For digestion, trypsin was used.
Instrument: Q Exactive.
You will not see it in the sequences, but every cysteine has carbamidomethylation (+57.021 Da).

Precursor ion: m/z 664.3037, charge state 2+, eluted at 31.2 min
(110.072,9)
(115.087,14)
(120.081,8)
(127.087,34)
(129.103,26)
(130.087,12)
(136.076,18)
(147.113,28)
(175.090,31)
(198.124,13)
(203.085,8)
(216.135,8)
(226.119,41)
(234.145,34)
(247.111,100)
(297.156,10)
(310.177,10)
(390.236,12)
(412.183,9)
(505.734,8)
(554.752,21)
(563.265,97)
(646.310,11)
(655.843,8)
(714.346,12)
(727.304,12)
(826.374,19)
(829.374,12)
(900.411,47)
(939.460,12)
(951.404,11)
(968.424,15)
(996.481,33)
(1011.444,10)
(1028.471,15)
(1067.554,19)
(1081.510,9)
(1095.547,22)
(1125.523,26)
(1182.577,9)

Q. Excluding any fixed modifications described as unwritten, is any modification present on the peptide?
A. Negative.

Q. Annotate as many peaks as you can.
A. 563.265 -> y9++ | 900.411 -> y7 | 226.119 -> internal-PQ | 175.090 -> a2 | 147.113 -> y1 | 129.103 -> y1-H2O | 1125.523 -> y9 | 554.752 -> y9-NH3++ | 136.076 -> imm Y | 1028.471 -> y8 | 198.124 -> internal-PQ-CO | 130.087 -> y1-NH3 | 829.374 -> y6 | 714.346 -> y5 | 297.156 -> internal-PQA | 310.177 -> y2 | 1011.444 -> y8-NH3 | 412.183 -> internal-PQAD | 203.085 -> b2 | 505.734 -> y8-H2O++ | 120.081 -> imm F

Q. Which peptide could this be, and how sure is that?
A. AMPQADFEQYK
Assignment confidence: 99%

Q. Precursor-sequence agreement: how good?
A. +1.1 ppm, based on a calculated m/z of 664.3030.

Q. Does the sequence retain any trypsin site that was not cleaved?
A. Count: 0.

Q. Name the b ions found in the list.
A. b2.

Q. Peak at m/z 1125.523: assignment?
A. m/z 1125.523 corresponds to y9, i.e. the last 9 residues (PQADFEQYK), charge 1+.